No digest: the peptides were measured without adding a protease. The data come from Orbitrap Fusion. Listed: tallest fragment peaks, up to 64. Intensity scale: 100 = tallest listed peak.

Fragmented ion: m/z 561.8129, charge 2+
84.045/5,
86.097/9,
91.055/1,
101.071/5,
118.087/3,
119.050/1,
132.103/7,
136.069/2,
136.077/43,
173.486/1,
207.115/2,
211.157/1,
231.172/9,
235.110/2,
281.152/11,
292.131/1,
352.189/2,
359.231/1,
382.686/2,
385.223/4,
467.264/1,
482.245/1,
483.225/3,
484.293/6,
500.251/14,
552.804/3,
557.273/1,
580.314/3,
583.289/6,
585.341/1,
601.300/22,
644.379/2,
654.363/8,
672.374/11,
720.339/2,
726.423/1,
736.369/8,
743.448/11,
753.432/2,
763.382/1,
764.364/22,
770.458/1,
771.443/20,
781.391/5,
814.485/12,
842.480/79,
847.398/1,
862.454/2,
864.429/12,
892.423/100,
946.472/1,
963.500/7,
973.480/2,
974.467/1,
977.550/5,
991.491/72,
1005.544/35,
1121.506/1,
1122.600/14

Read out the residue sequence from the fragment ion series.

The precursor has m/z 561.8129 and charge 2+, which gives a neutral mass of 1121.611 Da.

The y ions, taken from the C-terminus, build up from water plus a proton (19.018):
y1 118.087: +99.069 = V
y2 281.152: +163.065 = Y
y3 352.189: +71.037 = A
The whole peptide (MH+) lies 770.43 above the last y ion, matching a gap of unknown composition

b series (read from the N-terminus; start 1.007, a proton):
b? 484.293: +483.286 = a gap of unknown composition
b? 585.341: +101.048 = T
b? 672.374: +87.033 = S
b? 771.443: +99.069 = V
b? 842.480: +71.037 = A
b? 1005.544: +163.064 = Y
End of the b ladder to MH+ - H2O: 99.06 = V

Putting the steps together: [483.286]TSVAYV. This is not a full sequence.

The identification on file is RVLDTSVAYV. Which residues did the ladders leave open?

Gap 483.286 -> RVLD (483.281)
Peptide mass: 1121.608 Da (calculated).

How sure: 0.99
Ions assigned: imm L/I 86.097 | y1 118.087 | imm Y 136.077 | y2 281.152 | y3 352.189 | b4-NH3 467.264 | b4 484.293 | b5 585.341 | a6 644.379 | b6-H2O 654.363 | b6 672.374 | a7 743.448 | b7-H2O 753.432 | b7 771.443 | a8 814.485 | b8 842.480 | a9 977.550 | b9 1005.544